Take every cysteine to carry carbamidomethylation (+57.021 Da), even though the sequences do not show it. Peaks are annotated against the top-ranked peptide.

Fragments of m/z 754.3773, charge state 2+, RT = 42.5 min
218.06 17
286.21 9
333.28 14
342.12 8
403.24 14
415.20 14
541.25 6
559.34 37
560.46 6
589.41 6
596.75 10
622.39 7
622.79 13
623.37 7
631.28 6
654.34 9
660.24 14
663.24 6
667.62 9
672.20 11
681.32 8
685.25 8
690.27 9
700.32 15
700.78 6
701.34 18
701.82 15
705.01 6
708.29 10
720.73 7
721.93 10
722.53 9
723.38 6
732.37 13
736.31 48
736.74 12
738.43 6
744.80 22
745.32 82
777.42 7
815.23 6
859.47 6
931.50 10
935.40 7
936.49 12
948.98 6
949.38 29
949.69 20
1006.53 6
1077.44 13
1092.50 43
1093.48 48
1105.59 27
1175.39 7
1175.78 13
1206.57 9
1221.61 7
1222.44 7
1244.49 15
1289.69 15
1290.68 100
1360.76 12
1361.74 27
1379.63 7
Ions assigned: 218.06 -> y2; 333.28 -> y3; 403.24 -> b3; 541.25 -> y5-H2O; 559.34 -> y5; 560.46 -> y5 iso1; 622.39 -> y11-H2O(2+); 631.28 -> y11(2+); 660.24 -> y6; 685.25 -> b6; 745.32 -> p-H2O(2+); 931.50 -> b8-H2O; 949.38 -> b8; 1105.59 -> y10; 1175.78 -> b10; 1290.68 -> b11; 1360.76 -> y12; 1361.74 -> b12
Proposed sequence: FVRPGQYTPEDAK (very high, 99%)
Intensity explained: 43%
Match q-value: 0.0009
Protein match: Uncharacterized protein (AB1Y20_005443, A0AB34J4A7)
Protein positions: 77-89
Organism: Prymnesium parvum
Neutral mass: 1506.740 Da
Order not fixed by the main ion series: P4-Q6, P9-E10

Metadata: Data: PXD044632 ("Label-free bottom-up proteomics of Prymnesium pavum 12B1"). Organism: Prymnesium parvum. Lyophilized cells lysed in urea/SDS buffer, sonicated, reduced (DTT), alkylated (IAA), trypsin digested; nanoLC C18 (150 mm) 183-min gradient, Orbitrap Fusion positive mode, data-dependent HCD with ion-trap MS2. Recorded for this sample: strain: 12B1; material: lyophilized cell pellet; extract: tryptic peptides (urea/SDS lysate). The proteins underwent trypsin digestion. Spectra from Orbitrap Fusion, fragmentation method CID. Low-resolution MS/MS; allow 0.5 m/z on fragment masses.